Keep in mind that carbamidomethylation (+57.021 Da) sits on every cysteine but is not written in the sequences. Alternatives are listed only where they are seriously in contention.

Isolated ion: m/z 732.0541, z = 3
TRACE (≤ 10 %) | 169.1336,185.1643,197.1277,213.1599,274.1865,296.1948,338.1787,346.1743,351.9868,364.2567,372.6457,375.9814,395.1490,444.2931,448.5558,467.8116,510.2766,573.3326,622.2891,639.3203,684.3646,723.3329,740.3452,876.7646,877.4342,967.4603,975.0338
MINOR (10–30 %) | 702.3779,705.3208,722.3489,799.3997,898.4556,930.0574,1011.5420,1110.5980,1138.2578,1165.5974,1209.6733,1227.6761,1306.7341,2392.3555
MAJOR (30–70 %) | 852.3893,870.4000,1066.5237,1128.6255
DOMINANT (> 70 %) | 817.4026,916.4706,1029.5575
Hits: {"PTFFETFPVVLVDEEGIVR": "confident, 99%"}
Modifications: none
Molecular formula: C104H156N22O30
Monoisotopic mass: 2193.1358 Da
Error: +2.1 ppm
Matched intensity: 83%
Taxon: Physcomitrium patens
Order taken from the database: P1-F3, F4-E5, G16-I17, V18-R19
Identified fragments: 274.1865 y2 | 444.2931 y4 | 573.3326 y5 | 702.3779 y6 | 817.4026 y7 | 916.4706 y8 | 1029.5575 y9 | 1128.6255 y10 | 346.1743 b3 | 622.2891 b5 | 723.3329 b6 | 870.4000 b7 | 967.4603 b8 | 1066.5237 b9 | 1165.5974 b10 | 684.3646 y6-H2O | 799.3997 y7-H2O | 898.4556 y8-H2O | 1011.5420 y9-H2O | 1209.6733 y11-H2O | 1306.7341 y12-H2O | 705.3208 b6-H2O | 852.3893 b7-H2O | 169.1336 internal-PV-CO | 185.1643 internal-VL-CO | 197.1277 internal-PV | 213.1599 internal-VL | 296.1948 internal-PVV

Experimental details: Derived from Physcomitrium patens. Proteolysis was carried out with trypsin. The spectra were recorded on LTQ Orbitrap Velos.